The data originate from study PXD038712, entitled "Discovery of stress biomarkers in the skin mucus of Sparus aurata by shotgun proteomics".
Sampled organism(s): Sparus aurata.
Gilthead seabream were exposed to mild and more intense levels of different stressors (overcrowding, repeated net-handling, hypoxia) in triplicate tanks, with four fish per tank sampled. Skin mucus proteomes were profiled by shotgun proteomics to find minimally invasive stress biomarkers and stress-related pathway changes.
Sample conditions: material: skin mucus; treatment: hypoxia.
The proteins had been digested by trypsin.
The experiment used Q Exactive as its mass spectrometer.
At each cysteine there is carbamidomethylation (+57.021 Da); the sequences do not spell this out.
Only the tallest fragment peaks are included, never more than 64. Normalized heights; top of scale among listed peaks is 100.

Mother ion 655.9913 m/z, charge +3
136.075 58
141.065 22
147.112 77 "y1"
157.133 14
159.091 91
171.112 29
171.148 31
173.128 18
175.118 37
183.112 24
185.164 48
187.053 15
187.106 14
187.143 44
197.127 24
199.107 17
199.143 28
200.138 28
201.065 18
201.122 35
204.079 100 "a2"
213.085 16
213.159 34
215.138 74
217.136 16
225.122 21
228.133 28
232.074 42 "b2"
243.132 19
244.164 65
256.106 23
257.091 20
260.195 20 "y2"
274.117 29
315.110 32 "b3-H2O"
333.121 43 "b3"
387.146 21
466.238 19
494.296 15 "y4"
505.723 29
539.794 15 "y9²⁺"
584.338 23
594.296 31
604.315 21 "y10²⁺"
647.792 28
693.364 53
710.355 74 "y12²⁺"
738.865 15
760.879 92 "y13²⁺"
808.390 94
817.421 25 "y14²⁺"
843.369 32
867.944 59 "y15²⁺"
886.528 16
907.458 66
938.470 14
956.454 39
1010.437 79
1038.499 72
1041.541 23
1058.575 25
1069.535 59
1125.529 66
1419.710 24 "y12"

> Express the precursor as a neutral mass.
1964.952 Da, the result of (m/z minus 1.00728) times 3.

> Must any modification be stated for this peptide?
No, none to report.

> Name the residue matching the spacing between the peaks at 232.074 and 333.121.
Subtraction gives 101.047, which matches the residue mass of threonine (T) (101.048).

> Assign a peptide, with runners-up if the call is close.
CATITPDEARVEEFSLK (confidence 99%)
Likely interfering peptide: WSMVDVQYQR [z=2] - 175.118 -> y1, 274.117 -> b2, 466.238 -> y3, 594.296 -> y4, 693.364 -> y5, 808.390 -> y6, 907.458 -> y7, 1038.499 -> y8, 1125.529 -> y9